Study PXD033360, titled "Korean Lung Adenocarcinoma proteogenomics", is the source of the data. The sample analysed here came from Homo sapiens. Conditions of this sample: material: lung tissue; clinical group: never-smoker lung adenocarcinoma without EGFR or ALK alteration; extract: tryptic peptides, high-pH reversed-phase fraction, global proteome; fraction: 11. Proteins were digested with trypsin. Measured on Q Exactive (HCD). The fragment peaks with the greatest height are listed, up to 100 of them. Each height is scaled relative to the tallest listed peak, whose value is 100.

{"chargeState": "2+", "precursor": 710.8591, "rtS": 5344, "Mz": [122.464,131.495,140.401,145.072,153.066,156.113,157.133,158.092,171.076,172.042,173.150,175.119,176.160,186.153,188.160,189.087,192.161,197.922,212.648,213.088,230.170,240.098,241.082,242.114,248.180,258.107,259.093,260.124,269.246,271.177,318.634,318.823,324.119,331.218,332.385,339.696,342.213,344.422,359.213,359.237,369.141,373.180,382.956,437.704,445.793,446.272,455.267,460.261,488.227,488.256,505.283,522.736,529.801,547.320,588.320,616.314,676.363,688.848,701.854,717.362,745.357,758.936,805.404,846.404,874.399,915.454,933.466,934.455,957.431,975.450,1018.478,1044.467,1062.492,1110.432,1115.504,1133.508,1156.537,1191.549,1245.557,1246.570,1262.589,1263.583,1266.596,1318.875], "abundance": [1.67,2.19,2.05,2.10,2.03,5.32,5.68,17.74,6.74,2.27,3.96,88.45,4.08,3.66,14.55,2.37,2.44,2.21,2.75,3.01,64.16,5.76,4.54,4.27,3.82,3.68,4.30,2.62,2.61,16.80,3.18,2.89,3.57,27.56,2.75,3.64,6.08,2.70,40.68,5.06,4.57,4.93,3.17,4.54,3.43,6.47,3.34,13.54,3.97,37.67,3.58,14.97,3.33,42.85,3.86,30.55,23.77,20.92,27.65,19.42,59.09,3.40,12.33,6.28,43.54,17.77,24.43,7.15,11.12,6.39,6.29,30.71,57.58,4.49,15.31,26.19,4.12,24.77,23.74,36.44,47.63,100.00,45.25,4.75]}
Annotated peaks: [(175.119, "y1 +R"), (359.237, "y3 +AI"), (446.272, "y4 +S"), (547.320, "y5 +T"), (676.363, "y6 +E"), (805.404, "y7 +E"), (933.466, "y8 +Q"), (359.213, "b1 +(tmt)-E"), (488.256, "b2 +E"), (616.314, "b3 +Q"), (745.357, "b4 +E"), (874.399, "b5 +E"), (975.450, "b6 +T"), (1133.508, "b8 +SA"), (158.092, "y1-NH3"), (271.177, "y2-NH3"), (342.213, "y3-NH3"), (915.454, "y8-H2O"), (957.431, "b6-H2O"), (1044.467, "b7-H2O"), (1115.504, "b8-H2O"), (331.218, "a1"), (460.261, "a2"), (588.320, "a3"), (717.362, "a4"), (846.404, "a5"), (701.854, "p-H2O(2+)"), (171.076, "internal TS-H2O"), (189.087, "internal TS"), (240.098, "internal EQ-H2O"), (241.082, "internal EE-H2O"), (242.114, "internal TSA-H2O"), (258.107, "internal EQ"), (259.093, "internal EE"), (260.124, "internal TSA"), (230.170, "whole tag")]
Best hit: (tmt)-EEQEETSAIR (confidence 99%)
Monoisotopic mass: 1419.7044 Da; Mass error: -0.6 ppm; Bond coverage: 9 of 9; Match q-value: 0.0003; Organism: Homo sapiens; Observed mass: 1419.704 Da; Order not fixed by the main ion series: none